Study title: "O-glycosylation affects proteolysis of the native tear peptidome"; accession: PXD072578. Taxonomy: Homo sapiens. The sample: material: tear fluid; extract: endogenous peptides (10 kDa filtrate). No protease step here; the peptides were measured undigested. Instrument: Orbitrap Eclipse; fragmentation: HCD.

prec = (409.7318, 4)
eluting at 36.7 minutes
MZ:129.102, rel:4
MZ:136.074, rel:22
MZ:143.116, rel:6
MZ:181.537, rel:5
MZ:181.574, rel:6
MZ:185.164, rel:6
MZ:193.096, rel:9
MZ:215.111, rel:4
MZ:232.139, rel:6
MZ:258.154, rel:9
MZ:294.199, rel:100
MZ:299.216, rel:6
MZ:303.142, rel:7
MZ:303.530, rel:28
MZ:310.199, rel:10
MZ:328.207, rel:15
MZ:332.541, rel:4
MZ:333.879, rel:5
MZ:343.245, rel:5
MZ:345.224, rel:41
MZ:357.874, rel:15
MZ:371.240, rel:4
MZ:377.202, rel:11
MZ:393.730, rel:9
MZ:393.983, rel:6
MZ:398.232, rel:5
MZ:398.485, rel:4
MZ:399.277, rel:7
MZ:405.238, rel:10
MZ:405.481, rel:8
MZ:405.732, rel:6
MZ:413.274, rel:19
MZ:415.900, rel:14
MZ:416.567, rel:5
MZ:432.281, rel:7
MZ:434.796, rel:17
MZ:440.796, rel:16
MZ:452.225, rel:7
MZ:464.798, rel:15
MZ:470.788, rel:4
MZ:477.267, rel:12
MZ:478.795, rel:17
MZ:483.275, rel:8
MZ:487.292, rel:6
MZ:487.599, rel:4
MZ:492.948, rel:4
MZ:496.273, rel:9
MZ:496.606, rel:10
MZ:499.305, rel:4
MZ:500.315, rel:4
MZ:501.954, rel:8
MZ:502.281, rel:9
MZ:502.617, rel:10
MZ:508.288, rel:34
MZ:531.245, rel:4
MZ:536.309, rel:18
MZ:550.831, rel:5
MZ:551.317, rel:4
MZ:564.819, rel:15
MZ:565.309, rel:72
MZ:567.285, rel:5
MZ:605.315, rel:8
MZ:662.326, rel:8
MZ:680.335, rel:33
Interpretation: RTLKRLGMDGYRGI
ID confidence: 99%
Formula: C70H122N24O19S
Matched intensity: 45%
Cleavages seen: 9 of 13
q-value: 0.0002
Protein: Lysozyme C (LYZ, P61626)
Organism: Homo sapiens
Residues whose order the peaks leave open: R1-T2, K4-G7
Peak labels: 565.309 (y5), 345.224 (y3), 508.288 (y4), 680.335 (y6), 136.074 (immonium Y), 413.274 (b7++), 536.309 (b9++), 478.795 (b8++), 357.874 (b9+++), 564.819 (b10++), 502.617 (b13+++ M+1), 502.281 (b13+++), 258.154 (b2), 405.481 (prec-NH3++++), 483.275 (b12+++), 662.326 (y6-H2O), 405.732 (prec-NH3++++ M+1), 343.245 (a3), 371.240 (b3)